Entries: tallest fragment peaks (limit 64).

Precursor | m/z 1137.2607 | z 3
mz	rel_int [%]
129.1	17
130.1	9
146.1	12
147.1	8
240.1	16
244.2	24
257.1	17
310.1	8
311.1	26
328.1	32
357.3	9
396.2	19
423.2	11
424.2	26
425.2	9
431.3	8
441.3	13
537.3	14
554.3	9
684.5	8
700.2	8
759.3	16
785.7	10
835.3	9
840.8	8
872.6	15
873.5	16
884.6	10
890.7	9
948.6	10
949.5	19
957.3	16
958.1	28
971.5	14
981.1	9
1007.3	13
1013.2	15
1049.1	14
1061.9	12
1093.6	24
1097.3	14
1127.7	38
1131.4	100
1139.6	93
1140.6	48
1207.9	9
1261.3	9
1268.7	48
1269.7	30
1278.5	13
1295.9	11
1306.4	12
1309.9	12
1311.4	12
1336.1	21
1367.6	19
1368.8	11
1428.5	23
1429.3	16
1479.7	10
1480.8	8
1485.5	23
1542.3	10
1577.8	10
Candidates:
1) QQAIIADKQMSVKEDLDQVEPAVIEAQNAVK with an M+1 precursor 0.50
2) QQAIIADKQMSVKEDLDQ(deam)VEPAVIEAQNAVK 0.30
Fragment matches (first sequence):
y11	1139.6
y12	1268.7
y11 iso1	1140.6
b10	1127.7
b3	328.1
y12 iso1	1269.7
b3-NH3	311.1
b4-NH3	424.2
y26 2+	1428.5
y13	1367.6
b2	257.1
y1-H2O or b2 2+	129.1
y7	759.3
b2-NH3	240.1
y8	872.6
y9	971.5
b5-NH3	537.3
b4	441.3
b4-H2O	423.2
y13 iso1	1368.8
b17-H2O 2+	948.6
b5	554.3
b4-NH3 iso1	425.2
y13 2+	684.5
y4	431.3
b3-H2O	310.1
y1	147.1

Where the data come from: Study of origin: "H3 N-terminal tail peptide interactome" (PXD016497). This sample is of Xenopus laevis origin. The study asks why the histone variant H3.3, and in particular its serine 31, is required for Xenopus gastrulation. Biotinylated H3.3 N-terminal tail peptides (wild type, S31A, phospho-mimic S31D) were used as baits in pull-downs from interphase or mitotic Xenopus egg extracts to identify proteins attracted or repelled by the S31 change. The sample: material: egg extract; extract: biotinylated H3.3 N-terminal tail peptide pull-down, streptavidin beads. Digestion enzyme: trypsin. Fragmentation was carried out by HCD, with Orbitrap Fusion as the instrument. Low-resolution MS/MS; allow 0.5 m/z on fragment masses.